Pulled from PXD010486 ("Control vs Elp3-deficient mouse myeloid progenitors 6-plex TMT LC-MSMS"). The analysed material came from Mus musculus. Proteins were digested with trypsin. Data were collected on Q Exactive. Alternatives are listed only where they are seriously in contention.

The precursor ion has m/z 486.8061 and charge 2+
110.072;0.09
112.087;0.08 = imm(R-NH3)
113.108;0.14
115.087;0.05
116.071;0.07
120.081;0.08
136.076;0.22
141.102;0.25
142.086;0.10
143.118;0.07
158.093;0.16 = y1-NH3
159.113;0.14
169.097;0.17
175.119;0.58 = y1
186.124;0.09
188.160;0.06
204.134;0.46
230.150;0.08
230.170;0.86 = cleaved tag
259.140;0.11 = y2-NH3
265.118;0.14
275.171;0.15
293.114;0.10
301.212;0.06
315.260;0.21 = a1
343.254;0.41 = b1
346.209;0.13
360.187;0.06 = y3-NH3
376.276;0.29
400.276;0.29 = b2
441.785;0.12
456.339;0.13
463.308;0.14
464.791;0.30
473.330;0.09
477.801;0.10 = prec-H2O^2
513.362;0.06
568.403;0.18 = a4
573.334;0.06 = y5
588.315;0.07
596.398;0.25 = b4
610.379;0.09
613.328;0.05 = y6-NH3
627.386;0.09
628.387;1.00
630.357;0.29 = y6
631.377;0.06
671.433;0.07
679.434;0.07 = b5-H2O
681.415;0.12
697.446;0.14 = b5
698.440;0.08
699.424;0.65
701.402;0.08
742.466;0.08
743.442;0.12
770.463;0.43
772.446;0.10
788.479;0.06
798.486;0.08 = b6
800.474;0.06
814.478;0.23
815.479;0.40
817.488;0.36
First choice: (tmt)-LGPVTTR
Estimated probability: 95%
Chemical formula: C40[13C]4H78N11[15N]O12; Monoisotopic mass: 971.5967 Da; Intensity explained: 33%; Backbone bonds with an ion: 5 of 6